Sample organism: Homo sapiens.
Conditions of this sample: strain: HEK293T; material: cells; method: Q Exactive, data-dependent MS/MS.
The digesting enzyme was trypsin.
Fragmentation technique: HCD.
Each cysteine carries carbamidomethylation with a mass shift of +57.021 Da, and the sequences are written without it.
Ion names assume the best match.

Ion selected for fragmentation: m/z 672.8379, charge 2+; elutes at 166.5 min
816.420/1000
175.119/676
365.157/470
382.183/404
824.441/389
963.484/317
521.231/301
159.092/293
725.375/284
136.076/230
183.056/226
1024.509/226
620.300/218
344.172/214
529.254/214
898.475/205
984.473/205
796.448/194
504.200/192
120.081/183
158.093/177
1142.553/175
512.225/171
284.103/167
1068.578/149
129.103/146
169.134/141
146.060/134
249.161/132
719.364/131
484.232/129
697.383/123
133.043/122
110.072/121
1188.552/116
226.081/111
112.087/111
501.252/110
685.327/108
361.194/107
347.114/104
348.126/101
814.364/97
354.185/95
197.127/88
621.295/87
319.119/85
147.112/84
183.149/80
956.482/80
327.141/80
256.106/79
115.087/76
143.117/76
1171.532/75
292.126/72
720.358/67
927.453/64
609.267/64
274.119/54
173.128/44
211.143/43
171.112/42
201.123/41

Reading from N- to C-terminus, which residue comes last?
Arginine [R].

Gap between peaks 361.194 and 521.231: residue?
For a gap of 160.037, the match is cysteine (C) with carbamidomethylation, with residue mass 160.031.

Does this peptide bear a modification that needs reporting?
The answer is yes: cyclisation to pyroglutamate on the N-terminus.

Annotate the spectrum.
[(816.420, "y6"), (175.119, "y1"), (365.157, "b3-NH3"), (382.183, "b3"), (824.441, "b7"), (963.484, "y7"), (521.231, "y3"), (159.092, "immonium W"), (725.375, "b6"), (620.300, "y4"), (344.172, "y2-NH3"), (529.254, "b4"), (984.473, "b8"), (796.448, "a7"), (504.200, "y3-NH3"), (120.081, "immonium F"), (158.093, "y1-NH3"), (512.225, "b4-NH3"), (169.134, "internal-PV-CO"), (719.364, "y5"), (484.232, "b8-NH3²⁺"), (697.383, "a6"), (133.043, "immonium C(cam)"), (226.081, "b2"), (112.087, "immonium R-NH3"), (361.194, "y2"), (354.185, "a3"), (197.127, "internal-PV"), (956.482, "a8")]

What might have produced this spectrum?
(pyro)-QNRFPVVCWR
Probability: 99%
Runners-up: none in contention

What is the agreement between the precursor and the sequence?
m/z (calc) = 672.8351; error = +4.1 ppm.

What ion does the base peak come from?
At m/z 816.420 the ion is y6, which denotes the last 6 residues (PVVCWR), charge 1+.

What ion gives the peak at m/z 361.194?
The identity of the m/z 361.194 peak is y2: the last 2 residues (WR), charge 1+.